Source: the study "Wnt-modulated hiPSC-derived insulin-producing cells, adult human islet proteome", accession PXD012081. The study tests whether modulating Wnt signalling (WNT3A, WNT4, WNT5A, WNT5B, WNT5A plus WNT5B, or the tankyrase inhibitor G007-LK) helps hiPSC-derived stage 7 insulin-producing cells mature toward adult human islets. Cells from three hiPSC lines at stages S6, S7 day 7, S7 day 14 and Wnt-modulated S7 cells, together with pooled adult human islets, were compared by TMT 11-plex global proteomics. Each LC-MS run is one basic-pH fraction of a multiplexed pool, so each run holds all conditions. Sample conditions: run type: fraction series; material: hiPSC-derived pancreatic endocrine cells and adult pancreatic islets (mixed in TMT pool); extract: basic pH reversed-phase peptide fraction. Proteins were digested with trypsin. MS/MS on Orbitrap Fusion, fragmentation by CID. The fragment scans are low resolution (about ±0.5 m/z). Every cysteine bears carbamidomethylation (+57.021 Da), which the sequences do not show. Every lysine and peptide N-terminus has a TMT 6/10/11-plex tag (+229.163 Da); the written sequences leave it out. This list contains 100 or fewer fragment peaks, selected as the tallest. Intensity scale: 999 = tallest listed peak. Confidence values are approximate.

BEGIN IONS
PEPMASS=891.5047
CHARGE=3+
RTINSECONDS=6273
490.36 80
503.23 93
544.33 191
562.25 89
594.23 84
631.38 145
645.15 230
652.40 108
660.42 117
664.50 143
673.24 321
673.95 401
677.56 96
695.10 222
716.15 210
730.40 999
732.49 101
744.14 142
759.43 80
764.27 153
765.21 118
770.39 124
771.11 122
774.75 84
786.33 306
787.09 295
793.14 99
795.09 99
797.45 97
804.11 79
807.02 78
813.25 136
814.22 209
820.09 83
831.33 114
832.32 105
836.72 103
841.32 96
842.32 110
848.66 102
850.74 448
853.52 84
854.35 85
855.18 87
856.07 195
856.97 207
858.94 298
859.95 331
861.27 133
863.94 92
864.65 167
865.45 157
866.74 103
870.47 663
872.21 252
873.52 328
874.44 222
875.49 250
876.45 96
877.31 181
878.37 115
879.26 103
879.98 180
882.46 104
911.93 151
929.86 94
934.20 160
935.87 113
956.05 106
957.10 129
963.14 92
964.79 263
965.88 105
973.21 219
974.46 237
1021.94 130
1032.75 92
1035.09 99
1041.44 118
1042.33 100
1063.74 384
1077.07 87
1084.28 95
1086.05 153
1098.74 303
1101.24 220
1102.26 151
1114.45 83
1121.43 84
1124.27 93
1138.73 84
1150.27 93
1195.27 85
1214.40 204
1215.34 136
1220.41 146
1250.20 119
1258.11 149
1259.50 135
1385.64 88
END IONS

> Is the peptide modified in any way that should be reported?
No.

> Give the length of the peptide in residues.
19 residues long.

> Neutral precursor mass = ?
Multiplying (m/z − 1.00728) by 3 gives a neutral mass of 2671.492 Da.

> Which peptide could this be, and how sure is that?
LKEQETTGILQTQLQEAQR 99%

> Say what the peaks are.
{"y4": 503.23, "y6": 744.14, "y7": 872.21, "y8": 973.21, "y9": 1101.24, "y10": 1214.40, "b8^2+": 673.24, "b9^2+": 730.40, "b10^2+": 786.33, "b11^2+": 850.74, "b13^2+": 964.79, "b16^2+": 1150.27, "y9 iso1": 1102.26, "y10 iso1": 1215.34}

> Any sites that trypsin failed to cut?
1, namely after K2.